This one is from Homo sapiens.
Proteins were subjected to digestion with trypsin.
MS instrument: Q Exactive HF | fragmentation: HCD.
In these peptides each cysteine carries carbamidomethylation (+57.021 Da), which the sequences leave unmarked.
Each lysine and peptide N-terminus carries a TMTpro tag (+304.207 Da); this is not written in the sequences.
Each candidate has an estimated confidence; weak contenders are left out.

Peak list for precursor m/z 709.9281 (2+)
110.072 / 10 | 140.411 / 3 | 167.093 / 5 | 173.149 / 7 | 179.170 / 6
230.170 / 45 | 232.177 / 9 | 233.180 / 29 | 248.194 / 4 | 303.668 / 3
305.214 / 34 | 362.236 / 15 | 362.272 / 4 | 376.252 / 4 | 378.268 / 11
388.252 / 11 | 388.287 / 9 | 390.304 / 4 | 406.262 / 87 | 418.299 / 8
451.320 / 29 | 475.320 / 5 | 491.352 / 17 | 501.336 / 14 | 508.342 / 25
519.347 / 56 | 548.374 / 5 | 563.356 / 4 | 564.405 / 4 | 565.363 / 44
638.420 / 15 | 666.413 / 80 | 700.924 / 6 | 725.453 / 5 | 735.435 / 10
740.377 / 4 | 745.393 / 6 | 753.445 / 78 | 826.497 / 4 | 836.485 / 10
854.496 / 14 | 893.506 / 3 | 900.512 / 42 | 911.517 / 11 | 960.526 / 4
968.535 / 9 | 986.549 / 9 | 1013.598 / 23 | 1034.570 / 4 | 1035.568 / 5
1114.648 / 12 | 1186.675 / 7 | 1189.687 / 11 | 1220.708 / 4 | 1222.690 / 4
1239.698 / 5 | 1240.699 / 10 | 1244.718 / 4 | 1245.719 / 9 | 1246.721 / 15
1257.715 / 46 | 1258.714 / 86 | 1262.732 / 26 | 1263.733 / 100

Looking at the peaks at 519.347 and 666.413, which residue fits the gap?
A gap of 147.066 fits phenylalanine (F), residue mass 147.068.

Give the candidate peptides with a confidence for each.
TIFSTGGK - very high, 99%

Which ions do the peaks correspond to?
406.26 b1, 666.41 b3, 753.45 b4, 519.35 b2, 565.36 y3, 900.51 y6, 305.21 tag ion, 451.32 y1, 508.34 y2, 1013.60 y7, 491.35 a2, 638.42 a3, 501.34 b2-H2O, 854.50 b5, 378.27 a1, 911.52 b6, 836.49 b5-H2O, 735.44 b4-H2O, 968.54 b7, 700.92 precursor-H2O(2+), 725.45 a4, 826.50 a5, 893.51 b6-H2O

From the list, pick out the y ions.
y1, y2, y3, y6 and y7.